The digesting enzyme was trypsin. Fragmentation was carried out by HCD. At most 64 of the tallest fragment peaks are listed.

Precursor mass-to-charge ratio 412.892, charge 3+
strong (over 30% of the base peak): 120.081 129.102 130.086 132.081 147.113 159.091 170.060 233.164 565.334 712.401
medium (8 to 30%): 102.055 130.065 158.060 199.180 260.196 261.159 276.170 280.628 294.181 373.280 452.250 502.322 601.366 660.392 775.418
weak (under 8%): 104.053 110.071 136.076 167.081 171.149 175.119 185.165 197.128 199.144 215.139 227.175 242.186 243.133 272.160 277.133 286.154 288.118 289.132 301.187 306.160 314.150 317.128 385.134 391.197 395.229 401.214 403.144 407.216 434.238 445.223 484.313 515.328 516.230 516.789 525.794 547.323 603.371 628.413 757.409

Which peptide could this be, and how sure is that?
  WFKN[Deamidated]GTEILK (0.99)

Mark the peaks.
[(102.055, "Imm-E"), (120.081, "Imm-F"), (129.102, "y1-H2O"), (130.086, "y1-NH3"), (147.113, "y1"), (159.091, "Imm-W"), (242.186, "y2-H2O"), (260.196, "y2"), (280.628, "b4-NH3(2+)"), (288.118, "int(GTE)"), (306.160, "a2"), (373.280, "y3"), (391.197, "int(FKN[Deamidated])"), (403.144, "int(N[Deamidated]GTE)"), (407.216, "parent-NH3(3+)"), (445.223, "b3-NH3"), (484.313, "y4-H2O"), (502.322, "y4"), (516.789, "y9-H2O(2+)"), (525.794, "y9(2+)"), (603.371, "y5"), (660.392, "y6"), (757.409, "y7-H2O"), (775.418, "y7")]

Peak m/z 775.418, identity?
The peak at m/z 775.418 is y7: the last 7 residues (NGTEILK), charge 1+.

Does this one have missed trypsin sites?
The chain stayed uncut after K3, which makes 1.

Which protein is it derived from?
Titin (TTN, Q8WZ42), residues 13244 to 13253.